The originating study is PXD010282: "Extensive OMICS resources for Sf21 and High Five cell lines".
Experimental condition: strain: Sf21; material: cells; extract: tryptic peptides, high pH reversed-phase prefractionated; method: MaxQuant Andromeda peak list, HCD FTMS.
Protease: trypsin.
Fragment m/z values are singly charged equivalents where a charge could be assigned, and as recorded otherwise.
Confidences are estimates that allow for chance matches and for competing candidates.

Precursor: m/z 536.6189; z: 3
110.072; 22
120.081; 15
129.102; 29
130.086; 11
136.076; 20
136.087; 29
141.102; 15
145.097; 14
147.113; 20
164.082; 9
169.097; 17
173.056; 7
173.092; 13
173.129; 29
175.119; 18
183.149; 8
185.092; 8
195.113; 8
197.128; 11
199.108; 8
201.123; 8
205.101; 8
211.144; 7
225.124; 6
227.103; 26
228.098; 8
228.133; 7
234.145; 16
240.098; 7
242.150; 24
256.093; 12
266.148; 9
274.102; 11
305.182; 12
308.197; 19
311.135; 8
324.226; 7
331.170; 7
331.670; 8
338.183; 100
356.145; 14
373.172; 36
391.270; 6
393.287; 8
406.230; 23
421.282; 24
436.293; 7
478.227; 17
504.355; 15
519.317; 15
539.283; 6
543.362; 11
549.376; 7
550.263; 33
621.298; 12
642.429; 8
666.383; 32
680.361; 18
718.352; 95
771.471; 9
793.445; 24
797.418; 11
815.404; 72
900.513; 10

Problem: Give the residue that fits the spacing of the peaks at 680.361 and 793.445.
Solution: The gap amounts to 113.084; the matching residue is leucine or isoleucine (L/I) at residue mass 113.084.

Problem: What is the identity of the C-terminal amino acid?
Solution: Arginine (R)

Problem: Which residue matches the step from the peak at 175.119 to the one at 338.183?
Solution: The separation is 163.064, consistent with tyrosine (Y) at residue mass 163.063.

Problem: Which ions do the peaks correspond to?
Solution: y1 = 175.12; y2 = 338.18; y4 = 550.26; y5 = 621.30; y6 = 718.35; y7 = 815.40; b3 = 373.17; b6 = 680.36; b7 = 793.45; b3-NH3 = 356.15; b4-NH3^2 = 227.10; int. PA-CO = 141.10; int. PA = 169.10; int. PL-CO = 183.15; int. PP = 195.11; int. PL = 211.14; int. PPA = 266.15; int. PPL = 308.20; int. PLL = 324.23; int. PPLL = 421.28; int. KPPL = 436.29; int. PPAPD = 478.23; Imm-Y = 136.08

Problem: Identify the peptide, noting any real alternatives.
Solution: DEKPPLLPPAPDYR
Assignment confidence: confident

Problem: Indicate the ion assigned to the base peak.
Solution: For m/z 338.183, the assignment is y2: the last 2 residues (YR), charge 1+.

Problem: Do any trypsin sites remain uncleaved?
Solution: No missed cleavages.

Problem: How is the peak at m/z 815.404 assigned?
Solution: It is y7 at m/z 815.404: the last 7 residues (PPAPDYR), charge 1+.